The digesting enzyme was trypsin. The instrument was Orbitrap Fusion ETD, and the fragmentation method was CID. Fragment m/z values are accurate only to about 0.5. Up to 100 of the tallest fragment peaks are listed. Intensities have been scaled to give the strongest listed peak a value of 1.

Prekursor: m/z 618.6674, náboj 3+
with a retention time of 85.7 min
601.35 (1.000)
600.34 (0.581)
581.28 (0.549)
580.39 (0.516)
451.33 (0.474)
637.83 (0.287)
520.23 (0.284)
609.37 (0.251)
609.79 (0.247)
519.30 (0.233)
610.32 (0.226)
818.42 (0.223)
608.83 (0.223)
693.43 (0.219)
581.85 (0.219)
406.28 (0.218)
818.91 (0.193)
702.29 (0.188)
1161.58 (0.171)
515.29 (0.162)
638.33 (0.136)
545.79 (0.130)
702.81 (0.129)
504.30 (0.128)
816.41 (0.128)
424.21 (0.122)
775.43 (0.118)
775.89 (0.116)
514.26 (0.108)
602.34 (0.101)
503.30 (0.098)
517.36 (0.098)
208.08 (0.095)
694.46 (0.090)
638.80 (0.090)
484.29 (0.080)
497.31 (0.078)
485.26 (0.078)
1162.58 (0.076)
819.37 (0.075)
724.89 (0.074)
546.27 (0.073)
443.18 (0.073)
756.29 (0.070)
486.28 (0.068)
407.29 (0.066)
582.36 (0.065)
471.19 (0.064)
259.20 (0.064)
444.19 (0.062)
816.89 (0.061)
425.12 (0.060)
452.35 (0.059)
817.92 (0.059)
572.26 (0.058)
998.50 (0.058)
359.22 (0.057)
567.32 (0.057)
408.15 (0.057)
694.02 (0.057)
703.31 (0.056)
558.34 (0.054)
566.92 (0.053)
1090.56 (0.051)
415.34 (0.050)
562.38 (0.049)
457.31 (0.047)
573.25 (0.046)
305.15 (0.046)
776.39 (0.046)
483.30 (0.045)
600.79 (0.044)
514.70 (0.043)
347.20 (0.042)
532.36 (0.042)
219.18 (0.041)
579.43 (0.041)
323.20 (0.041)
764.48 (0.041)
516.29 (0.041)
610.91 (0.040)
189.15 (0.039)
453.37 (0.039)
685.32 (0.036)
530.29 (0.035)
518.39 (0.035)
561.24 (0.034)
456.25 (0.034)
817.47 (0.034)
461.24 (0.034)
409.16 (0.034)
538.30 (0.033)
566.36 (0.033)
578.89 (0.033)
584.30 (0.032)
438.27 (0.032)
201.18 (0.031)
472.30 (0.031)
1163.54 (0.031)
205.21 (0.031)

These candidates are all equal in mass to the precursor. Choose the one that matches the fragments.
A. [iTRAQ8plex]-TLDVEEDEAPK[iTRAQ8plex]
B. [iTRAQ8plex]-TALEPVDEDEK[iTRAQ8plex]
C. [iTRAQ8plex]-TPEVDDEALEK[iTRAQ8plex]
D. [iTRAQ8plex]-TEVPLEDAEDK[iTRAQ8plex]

C, that is, [iTRAQ8plex]-TPEVDDEALEK[iTRAQ8plex].

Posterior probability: 0.99
Identified fragments: b1 = 406.28; b1 isotope = 407.29; b5(2+) = 424.21; y1 = 451.33; y1 isotope = 452.35; b2 = 503.30; b7(2+) = 545.79; y2 = 580.39; b8(2+) = 581.28; b9(2+) = 637.83; y3 = 693.43; b10(2+) = 702.29; y10(2+) = 724.89; y4 = 764.48; b7 = 1090.56; b8 = 1161.58; b8 isotope = 1162.58